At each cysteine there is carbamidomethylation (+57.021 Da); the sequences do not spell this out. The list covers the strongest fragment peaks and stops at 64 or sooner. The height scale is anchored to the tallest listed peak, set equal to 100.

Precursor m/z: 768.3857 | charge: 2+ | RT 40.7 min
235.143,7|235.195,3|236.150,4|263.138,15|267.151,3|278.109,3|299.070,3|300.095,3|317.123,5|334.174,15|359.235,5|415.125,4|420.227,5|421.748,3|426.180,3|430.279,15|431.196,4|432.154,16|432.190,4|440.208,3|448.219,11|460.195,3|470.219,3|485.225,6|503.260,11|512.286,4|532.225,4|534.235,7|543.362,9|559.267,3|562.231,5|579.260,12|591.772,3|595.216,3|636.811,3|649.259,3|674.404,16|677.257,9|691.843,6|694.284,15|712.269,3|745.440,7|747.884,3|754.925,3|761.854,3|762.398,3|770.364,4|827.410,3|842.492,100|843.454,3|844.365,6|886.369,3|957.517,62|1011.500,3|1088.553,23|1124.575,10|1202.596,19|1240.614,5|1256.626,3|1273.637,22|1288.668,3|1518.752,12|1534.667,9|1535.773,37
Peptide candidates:
- YVANMDPAMLALAR	99%
Monoisotopic mass: 1534.7636 Da
Error: -4.4 ppm
Share of listed intensity explained: 73%
Cleavages seen: 10 of 13
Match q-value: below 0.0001
Source protein: Cell wall hydrolase family protein (CCNA_02965, A0A0H3CB37)
Organism: Caulobacter vibrioides
Peak labels: 359.235 [y_3], 430.279 [y_4], 543.362 [y_5], 674.404 [y_6], 745.440 [y_7], 842.492 [y_8], 421.748 [y_8²⁺], 957.517 [y_9], 1088.553 [y_10], 1202.596 [y_11], 1273.637 [y_12], 263.138 [b_2], 334.174 [b_3], 448.219 [b_4], 579.260 [b_5], 694.284 [b_6], 1256.626 [y_12-NH3], 431.196 [b_4-NH3], 562.231 [b_5-NH3], 677.257 [b_6-NH3], 844.365 [b_8-H2O], 235.143 [a_2], 420.227 [a_4], 1535.773 [prec], 432.154 [int. ANMD]

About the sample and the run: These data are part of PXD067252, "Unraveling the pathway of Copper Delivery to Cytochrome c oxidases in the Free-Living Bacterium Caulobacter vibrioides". The sample originates from Caulobacter vibrioides NA1000. Conditions of this sample: strain: NA1000; material: whole cells. Peptides were produced with trypsin as the protease. Instrument | timsTOF Pro.